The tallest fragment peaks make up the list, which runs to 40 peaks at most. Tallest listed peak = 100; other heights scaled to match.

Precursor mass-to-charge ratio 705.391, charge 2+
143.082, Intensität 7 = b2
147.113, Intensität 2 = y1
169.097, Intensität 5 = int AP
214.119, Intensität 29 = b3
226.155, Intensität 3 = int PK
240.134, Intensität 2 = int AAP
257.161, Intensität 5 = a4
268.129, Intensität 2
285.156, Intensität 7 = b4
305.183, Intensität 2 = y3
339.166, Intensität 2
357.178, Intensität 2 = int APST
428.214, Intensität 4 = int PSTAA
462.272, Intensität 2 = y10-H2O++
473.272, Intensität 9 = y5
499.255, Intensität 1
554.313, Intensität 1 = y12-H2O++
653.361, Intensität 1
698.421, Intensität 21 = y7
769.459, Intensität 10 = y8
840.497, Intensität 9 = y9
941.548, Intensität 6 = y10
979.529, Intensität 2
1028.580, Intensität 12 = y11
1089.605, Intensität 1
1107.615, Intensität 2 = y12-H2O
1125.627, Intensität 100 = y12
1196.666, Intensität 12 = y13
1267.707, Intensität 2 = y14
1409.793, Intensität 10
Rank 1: AAAAPSTAAPKPASAK
How sure: secure, 99%
Modified residues: none; Monoisotopic mass: 1408.7674 Da; Cleavages seen: 11 of 15; Protein: 60S ribosomal protein L23a (LOC113507000, A0A7E5WZK0); Location: 34-49

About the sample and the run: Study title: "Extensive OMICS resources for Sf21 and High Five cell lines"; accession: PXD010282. Species listed for the study: Spodoptera frugiperda and Trichoplusia ni. Experimental condition: strain: High Five; material: cells; extract: tryptic peptides, high pH reversed-phase prefractionated; method: MaxQuant Andromeda peak list, HCD FTMS. Protein cleavage by trypsin. Charge deconvolution was applied to those fragments whose charge was readable.